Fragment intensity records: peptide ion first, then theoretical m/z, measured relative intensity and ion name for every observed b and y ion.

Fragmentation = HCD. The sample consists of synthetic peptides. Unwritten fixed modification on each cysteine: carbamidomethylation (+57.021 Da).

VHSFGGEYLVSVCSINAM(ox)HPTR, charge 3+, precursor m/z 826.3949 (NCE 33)
175.119  74% [y1]
237.135  100% [b2]
324.167  25% [b3]
373.219  62% [y3]
495.738  15% [b9^2+]
510.278  38% [y4]
714.321  36% [b7]
842.394  26% [y7]
877.384  63% [b8]
990.468  54% [b9]
1042.510  37% [y9]
1089.536  30% [b10]

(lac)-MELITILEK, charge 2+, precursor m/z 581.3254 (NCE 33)
147.113  15% [y1]
204.069  79% [b1]
276.155  25% [y2]
333.111  100% [b2]
358.731  2% [y6^2+]
389.239  49% [y3]
446.196  25% [b3]
502.324  23% [y4]
559.280  2% [b4]
603.371  82% [y5]
660.327  2% [b5]
716.455  71% [y6]
829.539  42% [y7]
958.582  25% [y8]

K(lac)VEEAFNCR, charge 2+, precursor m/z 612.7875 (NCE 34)
175.119  97% [y1]
300.192  100% [b2]
429.234  53% [b3]

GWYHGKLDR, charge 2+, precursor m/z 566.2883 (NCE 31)
175.119  40% [y1]
244.108  48% [b2]
290.146  4% [y2]
301.130  12% [b5^2+]
363.206  81% [y6^2+]
403.230  9% [y3]
407.171  4% [b3]
444.738  62% [y7^2+]
531.325  9% [y4]
537.778  7% [y8^2+]
544.230  10% [b4]
588.346  100% [y5]
601.252  5% [b5]
725.405  77% [y6]
729.347  3% [b6]
888.469  40% [y7]
957.458  14% [b8]

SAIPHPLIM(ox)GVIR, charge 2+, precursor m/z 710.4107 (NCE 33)
159.076  8% [b2]
175.119  19% [y1]
272.160  5% [b3]
288.203  4% [y2]
369.213  3% [b4]
444.293  3% [y4]
457.778  9% [y8^2+]
506.272  6% [b5]
526.308  9% [y9^2+]
574.834  24% [y10^2+]
817.496  5% [y7]
914.549  100% [y8]
1051.608  7% [y9]
1148.661  22% [y10]

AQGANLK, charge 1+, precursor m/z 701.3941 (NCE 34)
147.113  26% [y1]
200.103  60% [b2]
257.124  78% [b3]
260.197  35% [y2]
328.162  25% [b4]
374.240  79% [y3]
442.204  38% [b5]
445.277  27% [y4]
502.298  100% [y5]
555.289  48% [b6]
630.357  10% [y6]

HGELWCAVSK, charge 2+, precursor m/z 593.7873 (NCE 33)
147.113  19% [y1]
195.088  19% [b2]
234.145  100% [y2]
312.150  4% [b5^2+]
324.130  11% [b3]
333.213  8% [y3]
392.166  5% [b6^2+]
404.250  6% [y4]
427.684  1% [b7^2+]
437.214  12% [b4]
477.219  1% [b8^2+]
520.735  1% [b9^2+]
564.281  8% [y5]
623.294  10% [b5]
750.360  8% [y6]
783.324  13% [b6]
854.361  33% [b7]
863.444  6% [y7]
953.430  14% [b8]
992.487  6% [y8]
1040.462  3% [b9]
1049.508  26% [y9]

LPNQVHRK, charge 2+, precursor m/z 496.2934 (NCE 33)
147.113  10% [y1]
211.144  4% [b2]
303.214  7% [y2]
325.187  2% [b3]
391.225  14% [y6^2+]
423.241  4% [b7^2+]
439.751  100% [y7^2+]
453.246  3% [b4]
539.341  14% [y4]
552.314  2% [b5]
667.400  17% [y5]
781.443  33% [y6]
878.495  12% [y7]

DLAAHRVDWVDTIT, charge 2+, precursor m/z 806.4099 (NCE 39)
120.066  7% [y1]
229.118  100% [b2]
233.150  10% [y2]
300.155  48% [b3]
371.193  11% [b4]
382.214  9% [b7^2+]
439.728  81% [b8^2+]
508.251  27% [b5]
532.767  26% [b9^2+]
582.301  10% [b10^2+]
639.815  25% [b11^2+]
664.353  17% [b6]
690.339  1% [b12^2+]
763.421  17% [b7]
878.448  80% [b8]
1064.527  20% [b9]
1104.568  1% [y9]
1163.596  10% [b10]
1241.627  2% [y10]
1278.623  30% [b11]
1312.664  1% [y11]
1379.670  3% [b12]
1383.702  1% [y12]

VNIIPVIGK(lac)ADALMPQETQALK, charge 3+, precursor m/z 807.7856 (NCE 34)
147.113  11% [y1]
214.119  87% [b2]
260.197  7% [y2]
327.203  89% [b3]
331.234  5% [y3]
440.287  14% [b4]
457.751  25% [y8^2+]
459.293  4% [y4]
523.271  2% [y9^2+]
560.340  10% [y5]
636.408  5% [b6]
689.383  9% [y6]
749.492  3% [b7]
808.422  8% [y14^2+]
817.441  3% [y7]
914.494  100% [y8]
991.535  2% [y18^2+]
1045.535  22% [y9]
1077.667  2% [b10]
1158.619  11% [y10]
1229.656  4% [y11]
1263.731  6% [b12]
1344.683  9% [y12]
1415.720  9% [y13]
1672.857  3% [y15]

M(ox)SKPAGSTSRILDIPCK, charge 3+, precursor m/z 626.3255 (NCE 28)
147.113  10% [y1]
235.075  14% [b2]
307.143  10% [y2]
363.170  10% [b3]
404.196  43% [y3]
517.280  38% [y4]
680.848  76% [b13^2+]
737.390  33% [b14^2+]
757.903  100% [y14^2+]
821.951  10% [y15^2+]
865.932  10% [b16^2+]

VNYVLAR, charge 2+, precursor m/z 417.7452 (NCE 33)
175.119  72% [y1]
214.119  40% [b2]
246.156  15% [y2]
359.240  70% [y3]
377.182  13% [b3]
458.309  57% [y4]
621.372  100% [y5]
735.415  66% [y6]

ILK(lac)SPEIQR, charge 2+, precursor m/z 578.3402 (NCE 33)
175.119  11% [y1]
227.175  9% [b2]
303.178  3% [y2]
321.682  3% [y5^2+]
365.198  2% [y6^2+]
416.262  8% [y3]
427.292  17% [b3]
465.256  3% [y7^2+]
521.798  5% [y8^2+]
545.304  3% [y4]
642.357  74% [y5]
729.389  100% [y6]
929.505  90% [y7]
1042.589  12% [y8]

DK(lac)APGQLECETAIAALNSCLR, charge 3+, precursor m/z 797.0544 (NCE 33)
175.119  23% [y1]
288.203  6% [y2]
316.150  71% [b2]
387.187  100% [b3]
391.706  6% [b7^2+]
456.227  7% [b8^2+]
541.262  3% [b5]
669.320  23% [b6]
782.404  15% [b7]
911.447  20% [b8]